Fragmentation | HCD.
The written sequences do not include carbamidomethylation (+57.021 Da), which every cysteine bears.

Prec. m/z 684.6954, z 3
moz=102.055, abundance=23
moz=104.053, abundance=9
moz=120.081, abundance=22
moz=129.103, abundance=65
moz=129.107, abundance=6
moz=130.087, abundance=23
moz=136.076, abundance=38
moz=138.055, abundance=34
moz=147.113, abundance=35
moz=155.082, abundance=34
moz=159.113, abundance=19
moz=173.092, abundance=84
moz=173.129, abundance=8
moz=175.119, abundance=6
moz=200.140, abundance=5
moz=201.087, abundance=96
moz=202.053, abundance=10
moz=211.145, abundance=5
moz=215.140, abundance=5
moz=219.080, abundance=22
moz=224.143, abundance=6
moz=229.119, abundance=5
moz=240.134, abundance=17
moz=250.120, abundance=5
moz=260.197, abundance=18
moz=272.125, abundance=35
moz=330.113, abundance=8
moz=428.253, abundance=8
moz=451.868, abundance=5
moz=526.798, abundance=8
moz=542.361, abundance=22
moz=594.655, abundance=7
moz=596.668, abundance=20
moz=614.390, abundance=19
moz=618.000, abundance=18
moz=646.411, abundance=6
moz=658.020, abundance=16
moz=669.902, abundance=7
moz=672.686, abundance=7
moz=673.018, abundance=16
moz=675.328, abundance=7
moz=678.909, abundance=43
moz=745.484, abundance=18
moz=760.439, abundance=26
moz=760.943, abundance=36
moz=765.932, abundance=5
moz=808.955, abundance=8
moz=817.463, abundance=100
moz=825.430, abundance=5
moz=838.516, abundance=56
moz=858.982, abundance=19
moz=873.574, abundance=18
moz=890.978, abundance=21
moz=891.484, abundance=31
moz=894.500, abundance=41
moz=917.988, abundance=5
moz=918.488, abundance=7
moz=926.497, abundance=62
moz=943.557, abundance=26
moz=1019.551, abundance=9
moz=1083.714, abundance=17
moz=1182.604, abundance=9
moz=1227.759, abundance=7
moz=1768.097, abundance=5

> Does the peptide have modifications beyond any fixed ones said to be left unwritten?
Yes. The peptide carries the following: oxidation on M4.

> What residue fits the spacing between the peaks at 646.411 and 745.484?
A difference of 99.073 is observed; it matches valine (V), residue mass 99.068.

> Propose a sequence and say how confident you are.
AEAM[Oxidation]NYEGSPIKVTLATLK, probability 99%

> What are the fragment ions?
E immonium (102.06); M immonium (104.05); y1-H2O (129.10); y1-NH3 (130.09); Y immonium (136.08); y1 (147.11); a2 (173.09); b2 (201.09); int PI (211.15); int TL (215.14); int AM[Oxidation] (219.08); y2 (260.20); b3 (272.13); y10^2 (542.36); y12^2 (614.39); y17^3 (618.00); y6 (646.41); y13-H2O^2 (669.90); y13^2 (678.91); y7 (745.48); y14^2 (760.44); y14^2 isotope (760.94); y15-NH3^2 (808.96); y15^2 (817.46); y16-CH4SO^2 (858.98); y8 (873.57); y16^2 (890.98); y16^2 isotope (891.48); y17-CH4SO^2 (894.50); y17-NH3^2 (917.99); y17-NH3^2 isotope (918.49); y17^2 (926.50); y10 (1083.71); y12 (1227.76)